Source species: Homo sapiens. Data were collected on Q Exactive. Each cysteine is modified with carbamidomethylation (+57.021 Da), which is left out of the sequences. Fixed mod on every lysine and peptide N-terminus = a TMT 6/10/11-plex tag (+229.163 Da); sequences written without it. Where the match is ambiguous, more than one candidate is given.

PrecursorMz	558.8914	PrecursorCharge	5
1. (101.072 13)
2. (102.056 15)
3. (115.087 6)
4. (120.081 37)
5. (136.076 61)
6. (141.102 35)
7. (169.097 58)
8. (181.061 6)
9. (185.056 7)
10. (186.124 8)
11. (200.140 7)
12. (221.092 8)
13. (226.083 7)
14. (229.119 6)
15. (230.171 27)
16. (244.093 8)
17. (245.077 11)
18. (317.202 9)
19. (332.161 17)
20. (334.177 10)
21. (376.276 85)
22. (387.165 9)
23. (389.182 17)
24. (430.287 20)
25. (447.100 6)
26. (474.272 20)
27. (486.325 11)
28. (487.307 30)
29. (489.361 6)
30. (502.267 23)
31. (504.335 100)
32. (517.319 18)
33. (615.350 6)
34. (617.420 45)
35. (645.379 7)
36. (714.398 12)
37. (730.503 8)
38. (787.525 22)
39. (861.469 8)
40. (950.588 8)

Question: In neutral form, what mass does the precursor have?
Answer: Neutral mass = 5 × (m/z − 1.00728) = 2789.421 Da.

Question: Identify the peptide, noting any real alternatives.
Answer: SLSQS(+79.97)FENLLDEPAYGLIQK, 0.98

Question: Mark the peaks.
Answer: [(504.335, "y2"), (376.276, "y1"), (136.076, "Imm-Y"), (169.097, "internal PA"), (617.420, "y3"), (120.081, "Imm-F"), (141.102, "internal PA-CO"), (487.307, "y2-NH3"), (230.171, "intact tag"), (502.267, "internal PAYGL"), (787.525, "y5"), (430.287, "b2"), (517.319, "b3"), (389.182, "internal PAYG"), (332.161, "internal PAY"), (102.056, "Imm-E"), (101.072, "Imm-Q"), (714.398, "b5-H3PO4"), (245.077, "internal DE"), (486.325, "y2-H2O"), (334.177, "internal YGL"), (317.202, "b1"), (861.469, "b6-H3PO4"), (730.503, "y4"), (950.588, "y6"), (244.093, "internal EN"), (221.092, "internal YG"), (645.379, "b4"), (226.083, "internal EN-H2O"), (229.119, "internal LD"), (615.350, "internal PAYGLI")]

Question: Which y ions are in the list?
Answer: y1, y2, y3, y4, y5 and y6.